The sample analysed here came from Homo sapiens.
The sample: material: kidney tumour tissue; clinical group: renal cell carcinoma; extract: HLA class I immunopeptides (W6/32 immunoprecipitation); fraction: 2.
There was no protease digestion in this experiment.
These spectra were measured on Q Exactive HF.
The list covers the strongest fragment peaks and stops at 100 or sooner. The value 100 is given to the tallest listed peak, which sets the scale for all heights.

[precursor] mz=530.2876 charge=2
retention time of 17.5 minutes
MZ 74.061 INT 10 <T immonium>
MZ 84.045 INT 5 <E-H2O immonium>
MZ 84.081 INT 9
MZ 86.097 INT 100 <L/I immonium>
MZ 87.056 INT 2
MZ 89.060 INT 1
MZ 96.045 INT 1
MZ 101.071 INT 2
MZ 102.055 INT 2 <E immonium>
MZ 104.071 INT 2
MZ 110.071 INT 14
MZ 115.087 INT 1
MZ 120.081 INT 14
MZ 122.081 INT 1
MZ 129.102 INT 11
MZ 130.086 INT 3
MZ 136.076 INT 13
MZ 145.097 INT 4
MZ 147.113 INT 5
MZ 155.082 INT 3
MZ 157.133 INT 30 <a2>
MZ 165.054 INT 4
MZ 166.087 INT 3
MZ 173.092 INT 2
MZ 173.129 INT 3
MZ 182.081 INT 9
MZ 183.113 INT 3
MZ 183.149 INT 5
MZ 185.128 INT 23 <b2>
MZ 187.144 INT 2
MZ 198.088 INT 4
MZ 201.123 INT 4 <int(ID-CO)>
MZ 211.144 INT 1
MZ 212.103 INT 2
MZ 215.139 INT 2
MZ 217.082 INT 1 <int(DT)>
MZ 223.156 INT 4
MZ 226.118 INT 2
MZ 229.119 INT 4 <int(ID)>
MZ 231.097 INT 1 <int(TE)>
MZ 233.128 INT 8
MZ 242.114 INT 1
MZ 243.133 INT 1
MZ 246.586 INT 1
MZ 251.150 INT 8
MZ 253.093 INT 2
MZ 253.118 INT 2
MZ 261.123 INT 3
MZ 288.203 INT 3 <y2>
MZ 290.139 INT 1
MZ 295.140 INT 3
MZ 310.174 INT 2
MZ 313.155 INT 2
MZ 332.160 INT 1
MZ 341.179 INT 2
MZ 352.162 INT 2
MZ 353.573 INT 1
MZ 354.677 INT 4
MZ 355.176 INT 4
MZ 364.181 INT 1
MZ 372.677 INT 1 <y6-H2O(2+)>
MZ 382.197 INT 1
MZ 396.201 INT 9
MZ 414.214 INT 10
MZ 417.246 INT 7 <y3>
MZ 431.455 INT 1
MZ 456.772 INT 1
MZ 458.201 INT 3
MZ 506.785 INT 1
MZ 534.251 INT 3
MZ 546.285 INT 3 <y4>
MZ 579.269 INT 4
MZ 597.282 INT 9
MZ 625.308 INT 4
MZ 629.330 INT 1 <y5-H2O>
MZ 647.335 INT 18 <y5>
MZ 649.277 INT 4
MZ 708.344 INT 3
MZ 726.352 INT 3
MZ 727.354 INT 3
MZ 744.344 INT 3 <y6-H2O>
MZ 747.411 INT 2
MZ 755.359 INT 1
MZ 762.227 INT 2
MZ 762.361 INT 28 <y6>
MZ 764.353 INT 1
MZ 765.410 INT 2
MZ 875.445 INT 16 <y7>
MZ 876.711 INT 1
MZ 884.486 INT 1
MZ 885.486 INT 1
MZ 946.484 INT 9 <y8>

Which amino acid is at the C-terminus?
It is leucine or isoleucine (L/I).

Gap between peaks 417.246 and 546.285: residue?
Subtraction gives 129.039, which matches the residue mass of glutamate (E) (129.043).

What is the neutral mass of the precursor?
M = (m/z − 1.00728) × 2 = 1058.561 Da.

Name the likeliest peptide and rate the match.
LAIDTEERL (99%)